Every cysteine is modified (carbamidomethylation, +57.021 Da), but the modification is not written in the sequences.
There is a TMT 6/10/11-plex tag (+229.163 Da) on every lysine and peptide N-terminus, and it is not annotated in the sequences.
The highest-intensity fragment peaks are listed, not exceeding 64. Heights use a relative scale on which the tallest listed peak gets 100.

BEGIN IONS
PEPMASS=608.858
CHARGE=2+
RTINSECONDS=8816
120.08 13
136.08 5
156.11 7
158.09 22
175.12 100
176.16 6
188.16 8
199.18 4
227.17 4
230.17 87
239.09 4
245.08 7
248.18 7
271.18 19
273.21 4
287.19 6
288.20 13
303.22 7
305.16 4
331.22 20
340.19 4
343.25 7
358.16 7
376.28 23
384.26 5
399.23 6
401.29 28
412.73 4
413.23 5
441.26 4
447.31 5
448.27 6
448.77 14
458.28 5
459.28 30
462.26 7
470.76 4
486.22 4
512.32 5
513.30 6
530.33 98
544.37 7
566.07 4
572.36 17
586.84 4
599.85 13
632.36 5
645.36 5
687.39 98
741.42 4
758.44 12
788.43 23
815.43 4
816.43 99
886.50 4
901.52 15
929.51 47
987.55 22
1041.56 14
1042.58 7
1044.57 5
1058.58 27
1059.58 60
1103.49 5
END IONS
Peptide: TQIDELLR
Confidence: 0.99
Mods: only the fixed ones; Calculated mass: 1215.7026 Da; Intensity explained: 72%; Bond coverage: 7 of 7; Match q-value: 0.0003; Species: Homo sapiens; Precursor neutral mass: 1215.701 Da; Order taken from the database: none
Explained peaks:
158.09  y1-17
175.12  y1
199.18  internal-LL-28
227.17  internal-LL
230.17  intact tag
245.08  internal-DE
271.18  y2-17
288.20  y2
303.22  a1
331.22  b1
358.16  internal-IDE
384.26  y3-17
401.29  y3
441.26  b2-18
459.28  b2
486.22  internal-QIDE
512.32  y4-18
513.30  y4-17
530.33  y4
544.37  a3
572.36  b3
599.85  p-18^2
645.36  y5
687.39  b4
741.42  y6-17
758.44  y6
788.43  a5
816.43  b5
886.50  y7
901.52  a6
929.51  b6

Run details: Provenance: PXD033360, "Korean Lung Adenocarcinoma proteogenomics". Sample from Homo sapiens. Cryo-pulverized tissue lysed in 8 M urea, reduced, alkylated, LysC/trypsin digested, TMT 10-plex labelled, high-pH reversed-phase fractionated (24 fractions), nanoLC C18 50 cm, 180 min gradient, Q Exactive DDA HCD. Proteins were proteolysed with trypsin. Precursors were fragmented using HCD; instrument: Q Exactive.